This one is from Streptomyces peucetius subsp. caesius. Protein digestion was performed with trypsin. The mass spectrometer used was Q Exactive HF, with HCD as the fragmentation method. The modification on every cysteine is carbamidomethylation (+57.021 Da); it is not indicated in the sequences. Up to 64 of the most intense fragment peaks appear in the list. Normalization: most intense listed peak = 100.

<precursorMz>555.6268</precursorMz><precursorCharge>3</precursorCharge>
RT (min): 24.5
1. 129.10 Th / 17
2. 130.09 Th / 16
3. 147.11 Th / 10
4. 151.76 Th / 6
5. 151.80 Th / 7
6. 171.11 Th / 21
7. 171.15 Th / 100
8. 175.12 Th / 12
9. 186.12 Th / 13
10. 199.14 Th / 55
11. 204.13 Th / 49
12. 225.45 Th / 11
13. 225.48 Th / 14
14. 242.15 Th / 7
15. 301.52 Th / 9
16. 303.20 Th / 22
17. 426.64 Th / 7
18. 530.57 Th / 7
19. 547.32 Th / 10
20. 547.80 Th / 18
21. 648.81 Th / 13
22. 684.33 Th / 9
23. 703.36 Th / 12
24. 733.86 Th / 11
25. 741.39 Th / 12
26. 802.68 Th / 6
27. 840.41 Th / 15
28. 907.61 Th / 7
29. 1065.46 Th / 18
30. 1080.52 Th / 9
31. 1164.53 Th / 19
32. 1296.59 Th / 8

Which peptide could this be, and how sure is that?
1. VVVAAQQEHGDEVVGK, 99%

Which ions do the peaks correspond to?
129.10 is y1-H2O | 130.09 is y1-NH3 | 147.11 is y1 | 171.11 is int. VA | 171.15 is a2 | 186.12 is y2-H2O | 199.14 is b2 | 204.13 is y2 | 242.15 is int. VAA | 303.20 is y3 | 648.81 is y12²⁺ | 684.33 is y13²⁺ | 703.36 is y7 | 733.86 is y14²⁺ | 840.41 is y8 | 1296.59 is y12

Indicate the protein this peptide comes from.
DsbA family protein (OGH68_11995, A0ABY6I830), residues 74 to 89.

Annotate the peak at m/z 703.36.
At m/z 703.36 the ion is y7, which denotes the last 7 residues (GDEVVGK), charge 1+.